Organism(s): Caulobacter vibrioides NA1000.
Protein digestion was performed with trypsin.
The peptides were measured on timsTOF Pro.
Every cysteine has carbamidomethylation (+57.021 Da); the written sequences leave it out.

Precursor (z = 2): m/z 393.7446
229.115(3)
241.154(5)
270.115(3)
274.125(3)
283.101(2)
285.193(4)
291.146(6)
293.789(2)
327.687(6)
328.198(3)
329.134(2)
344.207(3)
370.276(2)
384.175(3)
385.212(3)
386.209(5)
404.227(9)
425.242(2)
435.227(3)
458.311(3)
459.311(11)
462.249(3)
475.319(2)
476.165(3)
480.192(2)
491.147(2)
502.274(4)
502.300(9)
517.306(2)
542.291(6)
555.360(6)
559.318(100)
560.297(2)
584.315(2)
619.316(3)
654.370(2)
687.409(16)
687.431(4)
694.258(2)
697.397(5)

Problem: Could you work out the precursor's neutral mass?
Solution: Neutral mass: 785.475 Da; formula: (m/z − 1.00728) × 2.

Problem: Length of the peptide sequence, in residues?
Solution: Number of residues: 7.

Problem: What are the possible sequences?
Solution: VKGVLDR - 85%; or none of these - 15%

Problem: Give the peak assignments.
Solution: y(4) 502.300, y(5) 559.318, y(6) 687.409, y(6)++ 344.207, b(3) 285.193, y(3)-H2O 385.212, y(3)-NH3 386.209, y(5)-NH3 542.291